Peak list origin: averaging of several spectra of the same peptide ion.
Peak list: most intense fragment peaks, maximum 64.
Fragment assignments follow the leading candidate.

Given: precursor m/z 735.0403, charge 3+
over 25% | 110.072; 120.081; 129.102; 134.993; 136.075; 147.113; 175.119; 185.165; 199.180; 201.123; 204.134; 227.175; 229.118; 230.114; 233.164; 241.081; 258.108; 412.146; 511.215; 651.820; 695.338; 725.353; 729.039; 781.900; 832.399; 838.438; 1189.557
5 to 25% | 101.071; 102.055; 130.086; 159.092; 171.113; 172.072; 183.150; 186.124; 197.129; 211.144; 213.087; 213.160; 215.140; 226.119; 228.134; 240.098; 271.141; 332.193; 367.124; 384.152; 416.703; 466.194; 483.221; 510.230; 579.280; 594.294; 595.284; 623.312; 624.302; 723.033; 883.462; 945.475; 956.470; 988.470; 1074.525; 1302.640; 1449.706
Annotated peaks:
mz,ion
147.113,y1
204.134,y2
332.193,y4
594.294,y6
695.338,y7
832.399,y8
416.703,y8²⁺
945.475,y9
1074.525,y10
1189.557,y11
595.284,y11²⁺
1302.640,y12
651.820,y12²⁺
1449.706,y13
725.353,y13²⁺
781.900,y14²⁺
838.438,y15²⁺
258.108,b2
129.102,y1-H2O
130.086,y1-NH3
186.124,y2-H2O
240.098,b2-H2O
241.081,b2-NH3
412.146,b4-NH3
510.230,b5-H2O
511.215,b5-NH3
623.312,b6-H2O
624.302,b6-NH3
883.462,b8-H2O
956.470,b17-NH3²⁺
101.071,a1
230.114,a2
729.039,precursor-H2O³⁺
172.072,int. GN
185.165,int. VI-CO
199.180,int. IL-CO
201.123,int. ID-CO
213.160,int. VI
227.175,int. IL
228.134,int. VGA
229.118,int. ID
271.141,int. GNV
102.055,imm. E
110.072,imm. H
120.081,imm. F
Shortlist:
  QEGNVILFIDELHTM[Dioxidation]VGAGK (0.99)
Modifications: dioxidation on M15
Elemental formula: C96H155N25O32S
Calculated monoisotopic mass: 2202.0991 Da
Intensity explained: 79%
Backbone bonds with an ion: 14 of 19
From protein: Chaperone protein ClpB (clpB, P63284)
Taxon: Escherichia coli
Order not fixed by the main ion series: Q1-E2, G3-V5, M15-V16, G17-A18

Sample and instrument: Sample source (organism): Escherichia coli. Peptide fragmentation: HCD.